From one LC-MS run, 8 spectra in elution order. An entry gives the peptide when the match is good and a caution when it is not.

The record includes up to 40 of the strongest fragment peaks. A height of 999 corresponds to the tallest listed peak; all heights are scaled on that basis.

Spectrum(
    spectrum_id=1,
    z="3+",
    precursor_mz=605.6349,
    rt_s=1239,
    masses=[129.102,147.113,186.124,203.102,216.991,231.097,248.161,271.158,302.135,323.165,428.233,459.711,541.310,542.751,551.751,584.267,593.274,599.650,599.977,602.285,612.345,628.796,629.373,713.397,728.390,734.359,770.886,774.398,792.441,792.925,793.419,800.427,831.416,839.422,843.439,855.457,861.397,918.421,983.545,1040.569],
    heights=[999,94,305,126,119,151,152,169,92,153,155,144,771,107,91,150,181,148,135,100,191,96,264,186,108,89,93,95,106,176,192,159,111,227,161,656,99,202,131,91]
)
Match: VGSTTNEATGEAGAISPPR
Match confidence: 0.55
Runners-up: another sequence or form, 0.45
Precursor neutral mass: 1813.883 Da
Peak assignments: 861.397 b9; 918.421 b10; 129.102 a2

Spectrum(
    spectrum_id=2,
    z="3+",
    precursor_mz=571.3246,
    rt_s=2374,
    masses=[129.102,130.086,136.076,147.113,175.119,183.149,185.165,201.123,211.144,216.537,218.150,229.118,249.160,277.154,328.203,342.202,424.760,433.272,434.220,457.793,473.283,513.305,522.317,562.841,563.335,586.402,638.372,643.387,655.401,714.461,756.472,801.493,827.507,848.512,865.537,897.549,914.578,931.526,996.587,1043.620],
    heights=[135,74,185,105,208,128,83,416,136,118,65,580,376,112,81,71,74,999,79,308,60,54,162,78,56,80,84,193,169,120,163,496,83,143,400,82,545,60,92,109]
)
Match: TRLGNQNTALAVQAVR
Match confidence: 0.90
Runners-up: nothing close
Formula: C71H126N26O23
Precursor neutral mass: 1710.952 Da
Peak assignments: 175.119 y1; 473.283 y4; 643.387 y6; 756.472 y7; 827.507 y8; 434.220 b8-H2O 2+
Probable second peptide in the scan: VELSQLRVAK, charge 2, m/z 571.85; its peaks: 147.113 y1; 218.150 y2; 229.118 b2; 342.202 b3; 586.402 y5; 714.461 y6; 801.493 y7; 914.578 y8; 996.587 b9; 1043.620 y9

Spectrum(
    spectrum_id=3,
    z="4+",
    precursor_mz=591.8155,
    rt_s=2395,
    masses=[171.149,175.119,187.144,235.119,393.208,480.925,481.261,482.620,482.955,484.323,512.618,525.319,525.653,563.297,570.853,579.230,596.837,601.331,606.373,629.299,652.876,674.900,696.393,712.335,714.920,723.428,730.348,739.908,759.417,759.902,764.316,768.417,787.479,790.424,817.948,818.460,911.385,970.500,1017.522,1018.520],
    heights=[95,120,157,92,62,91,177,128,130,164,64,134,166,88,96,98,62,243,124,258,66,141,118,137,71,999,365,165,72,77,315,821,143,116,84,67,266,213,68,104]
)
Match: RVNSGDTVGSSLLRHPSPELSR
Match confidence: 0.90
Runners-up: nothing close
Formula: C98H166N34O34
Precursor neutral mass: 2363.233 Da
Peak assignments: 175.119 y1; 601.331 y5; 393.208 y7 2+; 652.876 y11 2+; 696.393 y12 2+; 739.908 y13 2+; 768.417 y14 2+; 512.618 y14 3+; 817.948 y15 2+; 629.299 b6; 730.348 b7; 790.424 b15 2+; 759.417 y14-H2O 2+; 759.902 y14-NH3 2+; 712.335 b7-H2O

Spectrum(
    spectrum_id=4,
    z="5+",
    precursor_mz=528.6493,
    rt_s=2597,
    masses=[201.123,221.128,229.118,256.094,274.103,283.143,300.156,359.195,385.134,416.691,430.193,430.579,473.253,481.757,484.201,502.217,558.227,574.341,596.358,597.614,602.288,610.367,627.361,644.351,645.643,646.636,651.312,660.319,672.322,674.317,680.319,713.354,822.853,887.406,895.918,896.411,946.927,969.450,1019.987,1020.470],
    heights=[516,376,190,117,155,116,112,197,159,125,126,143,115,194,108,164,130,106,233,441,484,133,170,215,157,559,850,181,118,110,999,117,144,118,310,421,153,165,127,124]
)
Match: VEGDTVTFSFEMRSGREHNTPDK
Match confidence: 0.90
Runners-up: nothing close
Formula: C111H171N33O40S
Precursor neutral mass: 2638.210 Da
Peak assignments: 359.195 y3; 895.918 y15 2+; 597.614 y15 3+; 969.450 y16 2+; 646.636 y16 3+; 1019.987 y17 2+; 680.319 y17 3+; 229.118 b2; 502.217 b5; 887.406 y15-NH3 2+; 484.201 b5-H2O; 201.123 a2; 256.094 internal GDT-H2O; 274.103 internal GDT

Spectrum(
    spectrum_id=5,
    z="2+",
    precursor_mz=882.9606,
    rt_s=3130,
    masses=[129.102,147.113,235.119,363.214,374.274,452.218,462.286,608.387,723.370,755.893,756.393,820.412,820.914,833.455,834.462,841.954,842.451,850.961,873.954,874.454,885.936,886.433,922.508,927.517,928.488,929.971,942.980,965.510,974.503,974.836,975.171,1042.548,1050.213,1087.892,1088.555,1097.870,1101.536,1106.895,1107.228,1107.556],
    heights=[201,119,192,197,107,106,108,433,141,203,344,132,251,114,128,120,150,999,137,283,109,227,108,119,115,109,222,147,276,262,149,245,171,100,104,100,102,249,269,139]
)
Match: QDRTLTIVDTGIGM[+15.9949]TK
Match confidence: 0.90
Runners-up: nothing close
Formula: C73H129N21O27S
Precursor neutral mass: 1763.907 Da
Peak assignments: 147.113 y1; 452.218 y4; 723.370 y7; 927.517 b8; 1042.548 b9; 129.102 y1-H2O; 850.961 precursor-CH4SO 2+; 873.954 precursor-H2O 2+; 874.454 precursor-NH3 2+

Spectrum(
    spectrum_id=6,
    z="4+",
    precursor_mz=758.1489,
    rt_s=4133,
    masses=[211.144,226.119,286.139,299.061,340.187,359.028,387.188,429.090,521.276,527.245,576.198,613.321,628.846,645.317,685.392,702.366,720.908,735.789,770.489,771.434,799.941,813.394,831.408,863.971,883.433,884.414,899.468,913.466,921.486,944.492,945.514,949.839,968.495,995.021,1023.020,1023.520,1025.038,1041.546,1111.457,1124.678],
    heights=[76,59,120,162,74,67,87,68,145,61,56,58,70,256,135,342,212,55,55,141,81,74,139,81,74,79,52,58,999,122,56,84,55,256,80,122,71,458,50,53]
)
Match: TARVNMTVRQVLATGQDFPLEPVEETK
Match confidence: 0.90
Runners-up: nothing close
Formula: C131H217N37O43S
Precursor neutral mass: 3028.566 Da
Peak assignments: 702.366 y6; 831.408 y7; 944.492 y8; 1041.546 y9; 521.276 y9 2+; 628.846 b11 2+; 685.392 b12 2+; 720.908 b13 2+; 771.434 b14 2+; 799.941 b15 2+; 863.971 b16 2+; 921.486 b17 2+; 995.021 b18 2+; 813.394 y7-H2O; 211.144 internal PL; 340.187 internal PLE

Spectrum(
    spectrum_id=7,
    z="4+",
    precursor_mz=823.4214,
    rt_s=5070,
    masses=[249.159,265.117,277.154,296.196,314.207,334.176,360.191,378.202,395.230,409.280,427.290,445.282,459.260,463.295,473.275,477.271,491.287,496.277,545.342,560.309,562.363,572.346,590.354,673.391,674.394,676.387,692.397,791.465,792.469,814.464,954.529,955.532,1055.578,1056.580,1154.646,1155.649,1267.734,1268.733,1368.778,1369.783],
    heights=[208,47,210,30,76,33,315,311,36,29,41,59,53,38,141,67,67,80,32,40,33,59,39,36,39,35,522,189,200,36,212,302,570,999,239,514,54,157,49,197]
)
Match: VTYKAPVPTGEVYFADSFDRGSLSGWILSK
Match confidence: 0.60
Runners-up: another sequence or form, 0.40
Precursor neutral mass: 3289.656 Da
Peak assignments: none made
Probable second peptide in the scan: LYTLVTYVPVTTFK, charge 2, m/z 822.97; its peaks: 277.154 b2; 378.202 b3; 395.230 y3; 491.287 b4; 496.277 y4; 590.354 b5; 692.397 y6; 791.465 y7; 954.529 y8; 1055.578 y9; 1154.646 y10; 1267.734 y11; 1368.778 y12

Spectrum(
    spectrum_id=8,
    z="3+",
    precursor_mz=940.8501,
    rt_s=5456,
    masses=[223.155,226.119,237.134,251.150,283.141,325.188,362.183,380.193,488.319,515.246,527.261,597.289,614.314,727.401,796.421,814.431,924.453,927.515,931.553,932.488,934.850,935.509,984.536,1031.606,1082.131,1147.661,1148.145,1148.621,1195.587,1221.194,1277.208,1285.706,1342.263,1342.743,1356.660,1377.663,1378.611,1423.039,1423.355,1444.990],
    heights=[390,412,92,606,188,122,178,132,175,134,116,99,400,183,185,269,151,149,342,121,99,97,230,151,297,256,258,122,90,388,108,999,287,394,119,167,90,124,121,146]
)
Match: HLEFMTSIPERPAQLLLLQDSLLR
Match confidence: 0.90
Runners-up: nothing close
Formula: C127H210N34O36S
Precursor neutral mass: 2819.528 Da
Peak assignments: 488.319 y4; 931.553 y16 2+; 1031.606 y18 2+; 1082.131 y19 2+; 1147.661 y20 2+; 1221.194 y21 2+; 1285.706 y22 2+; 1342.263 y23 2+; 251.150 b2; 380.193 b3; 527.261 b4; 932.488 b16 2+; 1277.208 y22-NH3 2+; 362.183 b3-H2O; 223.155 a2; 934.850 precursor-H2O 3+

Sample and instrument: Sample origin: Mus musculus. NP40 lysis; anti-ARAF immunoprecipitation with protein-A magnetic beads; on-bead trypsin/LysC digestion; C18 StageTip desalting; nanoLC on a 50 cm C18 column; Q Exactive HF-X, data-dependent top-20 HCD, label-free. Sample conditions: strain: NRAS-mutated mouse melanoma cells; material: cultured melanoma cells; medium: HAM F-12 with 10% fetal bovine serum; extract: anti-ARAF immunoprecipitation, on-bead tryptic digest. Proteolysis: trypsin. Measured on Q Exactive HF-X (HCD).